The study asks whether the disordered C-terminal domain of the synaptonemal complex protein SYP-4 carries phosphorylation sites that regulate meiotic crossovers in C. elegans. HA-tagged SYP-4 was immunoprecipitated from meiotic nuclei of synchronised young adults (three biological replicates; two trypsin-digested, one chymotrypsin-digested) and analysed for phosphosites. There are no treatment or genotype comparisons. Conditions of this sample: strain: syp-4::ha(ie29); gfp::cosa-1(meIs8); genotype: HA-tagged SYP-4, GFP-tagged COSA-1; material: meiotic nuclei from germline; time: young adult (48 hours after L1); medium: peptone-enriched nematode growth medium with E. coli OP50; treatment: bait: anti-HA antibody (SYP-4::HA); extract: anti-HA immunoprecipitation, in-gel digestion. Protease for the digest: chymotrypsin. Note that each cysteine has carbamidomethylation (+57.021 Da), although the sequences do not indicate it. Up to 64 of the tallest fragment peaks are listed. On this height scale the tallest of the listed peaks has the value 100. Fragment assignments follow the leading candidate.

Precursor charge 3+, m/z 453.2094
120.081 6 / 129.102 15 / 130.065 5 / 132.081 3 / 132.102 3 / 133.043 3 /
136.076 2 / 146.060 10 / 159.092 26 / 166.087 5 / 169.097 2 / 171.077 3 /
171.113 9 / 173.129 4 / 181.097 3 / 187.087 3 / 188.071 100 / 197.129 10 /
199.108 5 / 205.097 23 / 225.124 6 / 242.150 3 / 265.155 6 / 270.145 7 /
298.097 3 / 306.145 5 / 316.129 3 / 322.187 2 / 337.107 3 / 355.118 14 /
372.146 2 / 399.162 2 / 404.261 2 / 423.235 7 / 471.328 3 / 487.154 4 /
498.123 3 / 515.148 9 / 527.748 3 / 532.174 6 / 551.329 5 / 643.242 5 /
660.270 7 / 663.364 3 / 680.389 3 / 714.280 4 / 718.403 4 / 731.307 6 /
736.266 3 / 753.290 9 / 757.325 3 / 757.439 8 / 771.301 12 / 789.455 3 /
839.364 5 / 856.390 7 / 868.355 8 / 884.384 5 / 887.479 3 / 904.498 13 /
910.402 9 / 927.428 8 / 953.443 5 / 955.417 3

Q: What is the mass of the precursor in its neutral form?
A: (m/z − 1.00728) × 3 = 1356.606 Da.

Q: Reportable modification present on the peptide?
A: Negative.

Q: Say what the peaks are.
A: y1 +W 205.10, y2 +T 306.15, b3 +CGH 355.12, b4 +C 515.15, b5 +K 643.24, b6 +Q 771.30, b7 +L 884.38, b8 +A 955.42, y1-H2O 187.09, b3-H2O 337.11, b6-H2O 753.29, a1 133.04, a4 487.15, a7 856.39, a8 927.43, int APT 270.15, Imm-W 159.09

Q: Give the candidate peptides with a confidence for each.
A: CGHCKQLAPTW 0.99

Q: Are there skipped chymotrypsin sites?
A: Count: 1. Location: after L7.

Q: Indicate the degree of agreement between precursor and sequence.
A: theoretical_mz=453.2095; error=-0.3 ppm.